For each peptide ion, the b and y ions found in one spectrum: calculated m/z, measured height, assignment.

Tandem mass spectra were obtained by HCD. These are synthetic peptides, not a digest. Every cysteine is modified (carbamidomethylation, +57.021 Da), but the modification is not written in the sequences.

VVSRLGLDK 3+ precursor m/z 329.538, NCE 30
147.113/100 = y1
199.144/10 = b2
262.140/42 = y2
375.224/6 = y3
394.735/88 = y7^2
432.245/10 = y4
444.269/83 = y8^2
545.329/15 = y5
701.430/5 = y6
788.462/30 = y7

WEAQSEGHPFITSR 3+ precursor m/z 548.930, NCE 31
175.119/7 = y1
262.151/4 = y2
316.129/19 = b2
360.706/17 = y6^2
363.199/11 = y3
387.166/4 = b3
429.235/4 = y7^2
457.746/9 = y8^2
476.283/12 = y4
522.267/5 = y9^2
565.783/26 = y10^2
623.351/12 = y5
629.812/11 = y11^2
665.331/58 = y12^2
720.404/100 = y6
729.852/27 = y13^2
857.463/6 = y7
914.484/14 = y8
1043.527/5 = y9
1130.559/16 = y10

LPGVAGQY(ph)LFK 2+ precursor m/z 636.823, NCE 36
147.113/28 = y1
211.144/17 = b2
268.166/29 = b3
294.181/27 = y2
367.234/8 = b4
407.265/13 = y3
438.271/3 = b5
453.710/3 = y7^2
503.244/2 = y8^2
580.281/72 = y10^2
623.351/5 = b7
650.295/23 = y4
778.354/7 = y5
835.375/70 = y6
866.381/21 = b8
906.412/100 = y7
979.465/3 = b9
1005.481/18 = y8
1062.502/66 = y9
1159.555/12 = y10

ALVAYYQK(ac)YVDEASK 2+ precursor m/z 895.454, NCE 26
147.113/7 = y1
185.128/51 = b2
234.145/12 = y2
284.197/61 = b3
305.182/11 = y3
355.234/39 = b4
434.225/12 = y4
518.297/17 = b5
549.251/30 = y5
555.277/4 = y9^2
636.809/21 = y10^2
648.320/27 = y6
681.361/11 = b6
718.341/18 = y11^2
753.859/8 = y12^2
803.393/10 = y13^2
811.383/47 = y7
979.525/12 = b8
981.489/44 = y8
1109.547/51 = y9
1142.588/4 = b9
1241.656/4 = b10
1272.611/100 = y10
1435.674/57 = y11
1506.711/44 = y12
1605.780/4 = y13

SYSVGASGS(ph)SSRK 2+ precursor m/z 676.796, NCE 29
147.113/8 = y1
251.103/70 = b2
338.135/78 = b3
390.246/6 = y3
437.203/8 = b4
458.698/21 = y9^2
477.278/19 = y4
508.232/22 = y10^2
551.748/45 = y11^2
565.262/7 = b6
633.280/9 = y12^2
701.298/9 = y6
788.330/32 = y7
859.367/20 = y8
916.388/100 = y9
1015.457/14 = y10
1102.489/32 = y11

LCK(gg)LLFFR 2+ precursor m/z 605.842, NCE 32
175.119/20 = y1
274.122/24 = b2
322.187/26 = y2
469.256/58 = y3
516.260/25 = b3
549.300/49 = y7^2
582.340/68 = y4
629.344/14 = b4
695.424/98 = y5
742.428/7 = b5
889.496/4 = b6
937.562/100 = y6
1036.565/3 = b7
1097.592/26 = y7

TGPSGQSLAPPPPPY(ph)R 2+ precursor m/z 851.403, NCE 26
515.201/2 = y3
528.241/5 = b6
612.254/8 = y4
615.273/6 = b7
709.307/12 = y5
728.357/4 = b8
772.369/5 = y14^2
799.394/24 = b9
806.360/12 = y6
896.447/3 = b10
903.412/100 = y7
974.450/17 = y8
993.500/3 = b11
1090.553/3 = b12
1174.566/6 = y10

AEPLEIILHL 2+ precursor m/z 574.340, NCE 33
201.087/34 = b2
269.161/63 = y2
298.140/4 = b3
382.245/29 = y3
411.224/1 = b4
474.300/100 = y8^2
495.329/24 = y4
540.266/1 = b5
608.413/27 = y5
737.456/76 = y6
850.540/44 = y7
947.592/45 = y8

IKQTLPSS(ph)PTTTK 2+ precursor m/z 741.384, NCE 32
147.113/18 = y1
242.186/27 = b2
370.245/18 = b3
449.700/14 = y8^2
471.293/21 = b4
547.309/35 = y5
584.377/32 = b5
684.842/26 = y12^2
898.392/100 = y8
1011.476/12 = y9
1112.523/24 = y10

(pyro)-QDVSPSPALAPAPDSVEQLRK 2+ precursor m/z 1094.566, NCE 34
413.167/19 = b4
544.357/7 = y4
597.251/15 = b6
620.338/6 = y11^2
765.341/6 = b8
796.444/5 = y15^2
859.500/38 = y7
878.425/5 = b9
1071.579/21 = y9
1142.616/4 = y10
1239.669/100 = y11
1310.706/40 = y12
1423.790/14 = y13
1494.828/4 = y14
1591.880/13 = y15

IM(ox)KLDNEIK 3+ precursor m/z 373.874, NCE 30
147.113/100 = y1
195.114/8 = b3^2
260.197/59 = y2
261.127/5 = b2
309.170/2 = b5^2
389.222/18 = b3
430.248/17 = y7^2
502.306/4 = b4
503.282/25 = y4
503.766/43 = y8^2
617.333/3 = b5
618.309/54 = y5
731.393/73 = y6
859.488/9 = y7
860.418/3 = b7

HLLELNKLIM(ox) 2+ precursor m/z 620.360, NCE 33
166.053/35 = y1
251.150/100 = b2
279.137/29 = y2
364.234/14 = b3
392.221/3 = y3
424.753/2 = b7^2
481.295/25 = b8^2
493.277/17 = b4
520.316/10 = y4
537.837/10 = b9^2
606.361/15 = b5
634.359/8 = y5
720.404/18 = b6
747.443/10 = y6
848.499/16 = b7
876.486/13 = y7
961.583/12 = b8
989.570/41 = y8
1074.667/4 = b9
1102.654/12 = y9

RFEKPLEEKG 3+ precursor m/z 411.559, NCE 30
204.134/28 = y2
281.161/9 = b4^2
304.177/39 = b2
329.687/31 = b5^2
333.177/18 = y3
336.682/81 = y6^2
386.229/14 = b6^2
400.729/3 = y7^2
433.219/78 = b3
450.751/14 = b7^2
462.219/31 = y4
515.272/21 = b8^2
561.314/100 = b4
575.304/34 = y5
579.319/5 = b9^2
672.356/44 = y6
771.451/4 = b6

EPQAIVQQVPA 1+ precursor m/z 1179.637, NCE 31
187.108/20 = y2
227.103/5 = b2
355.161/12 = b3
426.198/70 = b4
539.282/100 = b5
638.351/67 = b6
766.409/38 = b7
894.468/62 = b8
993.536/40 = b9